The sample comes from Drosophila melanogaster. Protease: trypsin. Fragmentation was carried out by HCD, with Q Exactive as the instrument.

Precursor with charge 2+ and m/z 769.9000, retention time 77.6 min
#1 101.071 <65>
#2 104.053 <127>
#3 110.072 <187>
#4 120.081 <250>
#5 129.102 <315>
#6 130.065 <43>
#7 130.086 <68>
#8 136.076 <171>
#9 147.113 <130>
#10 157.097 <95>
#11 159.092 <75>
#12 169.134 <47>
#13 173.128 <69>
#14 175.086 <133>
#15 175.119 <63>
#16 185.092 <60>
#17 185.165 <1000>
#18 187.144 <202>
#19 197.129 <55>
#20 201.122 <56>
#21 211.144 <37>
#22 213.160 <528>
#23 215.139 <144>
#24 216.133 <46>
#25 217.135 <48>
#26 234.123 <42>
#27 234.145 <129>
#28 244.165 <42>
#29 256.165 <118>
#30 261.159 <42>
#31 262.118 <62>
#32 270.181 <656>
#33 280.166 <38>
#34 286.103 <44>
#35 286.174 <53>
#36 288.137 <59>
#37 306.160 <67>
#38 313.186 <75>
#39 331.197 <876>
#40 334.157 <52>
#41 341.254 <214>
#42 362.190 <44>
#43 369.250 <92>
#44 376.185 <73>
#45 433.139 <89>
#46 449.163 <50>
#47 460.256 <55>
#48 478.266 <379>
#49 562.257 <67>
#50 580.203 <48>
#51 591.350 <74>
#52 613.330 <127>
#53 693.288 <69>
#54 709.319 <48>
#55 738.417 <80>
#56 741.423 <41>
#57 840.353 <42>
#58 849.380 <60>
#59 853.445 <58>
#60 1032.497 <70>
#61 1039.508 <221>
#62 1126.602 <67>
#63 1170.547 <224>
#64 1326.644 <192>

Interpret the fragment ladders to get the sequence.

In neutral form, the 2+ precursor at m/z 769.9000 has a mass of 1537.785 Da.

The y ions, taken from the C-terminus, build up from water plus a proton (19.018):
y1 147.113: +128.095 = K
y2 234.145: +87.032 = S
y3 331.197: +97.052 = P
y4 478.266: +147.069 = F
y5 591.350: +113.084 = L/I
y6 738.417: +147.067 = F
y7 853.445: +115.028 = D
y? 1039.508: +186.063 = a gap consistent with W, or A + D, or E + G
y? 1170.547: +131.039 = M
y? 1326.644: +156.097 = a gap consistent with R, or G + V
From the final y ion to the full peptide (MH+): 212.15 = a gap consistent with L/I + V

b series (read from the N-terminus; start 1.007, a proton):
b2 213.160: +212.153 = a gap consistent with L/I + V
b3 270.181: +57.021 = G
b4 369.250: +99.069 = V

That gives [gap 212.153]GVM[gap 186.063]DFLFPSK; these steps do not settle the rest. L = Leu or Ile.

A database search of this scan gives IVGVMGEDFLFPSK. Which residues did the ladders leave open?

IV accounts for the 212.153 gap (calc. 212.152).
GE accounts for the 186.063 gap (calc. 186.064).
The peptide's calculated mass is 1537.785 Da.

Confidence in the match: 0.99
Annotated peaks: y1 = 147.113 | y2 = 234.145 | y3 = 331.197 | y4 = 478.266 | y5 = 591.350 | y6 = 738.417 | y7 = 853.445 | y9 = 1039.508 | y10 = 1170.547 | y12 = 1326.644 | b2 = 213.160 | b3 = 270.181 | b4 = 369.250 | y1-H2O = 129.102 | y1-NH3 = 130.086 | y2-H2O = 216.133 | y3-H2O = 313.186 | y4-H2O = 460.256 | a2 = 185.165 | a4 = 341.254 | int. VG = 157.097 | int. PS = 185.092 | int. VGV = 256.165 | int. FL = 261.159 | int. GVM = 288.137 | int. DFL = 376.185 | int. MGED = 433.139 | int. GEDF = 449.163 | M immonium = 104.053 | F immonium = 120.081